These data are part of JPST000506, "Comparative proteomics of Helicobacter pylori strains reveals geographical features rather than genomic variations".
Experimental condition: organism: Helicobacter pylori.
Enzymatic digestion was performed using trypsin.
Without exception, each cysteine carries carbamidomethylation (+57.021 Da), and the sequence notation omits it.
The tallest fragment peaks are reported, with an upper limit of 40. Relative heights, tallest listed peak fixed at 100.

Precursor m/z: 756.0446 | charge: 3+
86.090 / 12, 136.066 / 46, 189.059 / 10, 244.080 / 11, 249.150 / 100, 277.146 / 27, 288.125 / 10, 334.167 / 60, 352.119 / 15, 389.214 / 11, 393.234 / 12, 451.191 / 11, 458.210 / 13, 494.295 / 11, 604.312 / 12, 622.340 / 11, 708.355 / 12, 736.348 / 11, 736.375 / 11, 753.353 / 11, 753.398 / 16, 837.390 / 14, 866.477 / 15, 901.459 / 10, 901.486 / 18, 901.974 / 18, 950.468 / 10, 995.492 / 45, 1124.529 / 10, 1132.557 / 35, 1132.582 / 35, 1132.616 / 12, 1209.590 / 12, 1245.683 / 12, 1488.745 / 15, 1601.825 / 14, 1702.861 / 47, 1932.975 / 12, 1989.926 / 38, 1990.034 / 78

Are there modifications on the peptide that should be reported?
No.

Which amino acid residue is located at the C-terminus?
K (lysine).

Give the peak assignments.
494.295 = y_4 | 753.398 = y_6 +MQ | 866.477 = y_7 +I | 1132.582 = y_9 +HE | 1245.683 = y_10 +I | 1488.745 = y_12 +DQ | 1601.825 = y_13 +L | 1702.861 = y_14 +T | 901.486 = y_15++ +V | 1932.975 = y_16 +M | 1990.034 = y_17 +G | 995.492 = y_17++ | 736.375 = y_6-NH3

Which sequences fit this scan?
LYGMVTLDQIHEIMQTFVK [confident]

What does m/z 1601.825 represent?
It is y_13 at m/z 1601.825: the last 13 residues (LDQIHEIMQTFVK), charge 1+.